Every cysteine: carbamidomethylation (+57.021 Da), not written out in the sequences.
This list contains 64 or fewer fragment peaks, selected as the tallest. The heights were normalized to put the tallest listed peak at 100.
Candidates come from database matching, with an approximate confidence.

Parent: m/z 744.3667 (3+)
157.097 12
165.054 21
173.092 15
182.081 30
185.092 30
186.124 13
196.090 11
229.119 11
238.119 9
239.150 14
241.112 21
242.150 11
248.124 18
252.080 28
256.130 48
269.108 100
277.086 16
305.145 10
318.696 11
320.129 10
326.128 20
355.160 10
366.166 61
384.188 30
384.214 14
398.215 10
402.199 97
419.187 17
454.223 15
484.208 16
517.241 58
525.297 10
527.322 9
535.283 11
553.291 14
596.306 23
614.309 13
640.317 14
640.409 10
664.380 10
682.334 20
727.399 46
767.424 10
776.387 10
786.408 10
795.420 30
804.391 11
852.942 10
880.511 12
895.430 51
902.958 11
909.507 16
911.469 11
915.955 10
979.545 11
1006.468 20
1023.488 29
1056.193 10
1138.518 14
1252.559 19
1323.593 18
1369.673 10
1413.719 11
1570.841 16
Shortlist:
- MHGKVEIIANDQGNRTTPSY 0.99
Mods: none
Elemental formula: C94H151N29O32S
Intensity explained: 39%
Source protein: Heat shock protein hsp-1 (hsp-1, P09446)
Protein's organism: Caenorhabditis elegans
Precursor neutral mass: 2230.078 Da
Assigned peaks:
ion	m/z
y1	182.081
a2	241.112
b2	269.108
b3	326.128
y3	366.166
b7++	398.215
b4	454.223
a5	525.297
b5-H2O	535.283
b5	553.291
b6	682.334
a7	767.424
b7	795.420
y8	895.430
b9	979.545
y9-NH3	1006.468
y9	1023.488
y10	1138.518
y11	1252.559
y12	1323.593

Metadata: Sample from Caenorhabditis elegans. Conditions of this sample: strain: syp-4::ha(ie29); gfp::cosa-1(meIs8); genotype: HA-tagged SYP-4, GFP-tagged COSA-1; material: meiotic nuclei from germline; time: young adult (48 hours after L1); medium: peptone-enriched nematode growth medium with E. coli OP50; treatment: bait: anti-HA antibody (SYP-4::HA); extract: anti-HA immunoprecipitation, in-gel digestion. Digestion: chymotrypsin.